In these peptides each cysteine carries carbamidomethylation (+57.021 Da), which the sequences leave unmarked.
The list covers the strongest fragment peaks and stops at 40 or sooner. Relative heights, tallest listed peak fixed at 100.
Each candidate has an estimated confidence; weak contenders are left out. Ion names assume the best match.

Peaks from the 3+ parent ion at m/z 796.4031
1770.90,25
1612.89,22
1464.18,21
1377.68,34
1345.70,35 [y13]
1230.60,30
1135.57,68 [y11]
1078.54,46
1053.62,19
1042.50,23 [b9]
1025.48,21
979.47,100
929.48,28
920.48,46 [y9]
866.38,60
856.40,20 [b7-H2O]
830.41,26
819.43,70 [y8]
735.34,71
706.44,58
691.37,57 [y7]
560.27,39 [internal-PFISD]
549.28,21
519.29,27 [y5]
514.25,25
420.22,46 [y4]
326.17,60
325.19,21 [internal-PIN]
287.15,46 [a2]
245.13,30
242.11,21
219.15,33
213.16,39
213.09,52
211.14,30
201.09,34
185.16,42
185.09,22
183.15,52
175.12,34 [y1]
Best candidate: QWPFISDPAPINTTQTAVSSAR
Estimated confidence: 0.90
Next best: none found
Mods: none; Explained intensity: 34%; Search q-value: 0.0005; From protein: Syntaxin binding protein 2 (stxbp2, A0A8C4H0V9); Taxon: Dicentrarchus labrax; Order not fixed by the main ion series: Q1-A9, P10-I11, N12-T13, T16-A17, S19-A21

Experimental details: Species: Dicentrarchus labrax. Sample conditions: material: liver; time: 85 days of feeding. Digestion was done with trypsin. Mass spectrometer: Q Exactive.